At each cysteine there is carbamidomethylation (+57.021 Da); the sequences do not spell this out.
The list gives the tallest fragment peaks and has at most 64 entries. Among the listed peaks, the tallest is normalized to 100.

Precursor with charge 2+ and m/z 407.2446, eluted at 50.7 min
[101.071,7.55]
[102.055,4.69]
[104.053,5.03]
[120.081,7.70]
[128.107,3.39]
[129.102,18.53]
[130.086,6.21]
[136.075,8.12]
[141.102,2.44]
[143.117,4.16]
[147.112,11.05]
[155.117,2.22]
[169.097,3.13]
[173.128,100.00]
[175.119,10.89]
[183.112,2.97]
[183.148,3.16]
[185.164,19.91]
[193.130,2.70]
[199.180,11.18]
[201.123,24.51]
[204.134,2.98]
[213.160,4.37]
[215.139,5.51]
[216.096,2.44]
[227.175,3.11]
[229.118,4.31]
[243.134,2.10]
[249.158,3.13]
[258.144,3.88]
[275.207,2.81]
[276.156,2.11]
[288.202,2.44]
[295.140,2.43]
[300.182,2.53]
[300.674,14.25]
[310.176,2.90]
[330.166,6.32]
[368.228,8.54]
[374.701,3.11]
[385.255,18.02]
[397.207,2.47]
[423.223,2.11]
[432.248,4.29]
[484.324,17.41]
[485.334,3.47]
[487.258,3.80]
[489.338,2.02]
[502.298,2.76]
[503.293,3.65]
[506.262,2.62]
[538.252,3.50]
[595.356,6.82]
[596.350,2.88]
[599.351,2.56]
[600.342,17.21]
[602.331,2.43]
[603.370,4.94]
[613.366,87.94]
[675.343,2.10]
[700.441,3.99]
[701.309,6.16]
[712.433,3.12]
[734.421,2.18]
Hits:
1) TVEVPLR (0.99)
Modified residues: none
Precursor error: -1.2 ppm
Explained intensity: 54%
Bond coverage: 6 of 6
Residues the ladder does not order: none
Peak identities: a2 (173.128), y5 (613.366), b2 (201.123), y3 (385.255), y4 (484.324), y1 (175.119), y3-NH3 (368.228), y5-H2O (595.356), b3 (330.166), immonium E (102.055), int. VE (229.118), y6 (712.433), b2-H2O (183.112), y2 (288.202)

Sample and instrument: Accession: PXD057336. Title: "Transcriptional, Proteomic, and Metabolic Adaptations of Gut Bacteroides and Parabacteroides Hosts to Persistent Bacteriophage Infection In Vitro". The peptides come from proteins digested with trypsin. Fragmentation was carried out by HCD, with Orbitrap Exploris 480 as the instrument.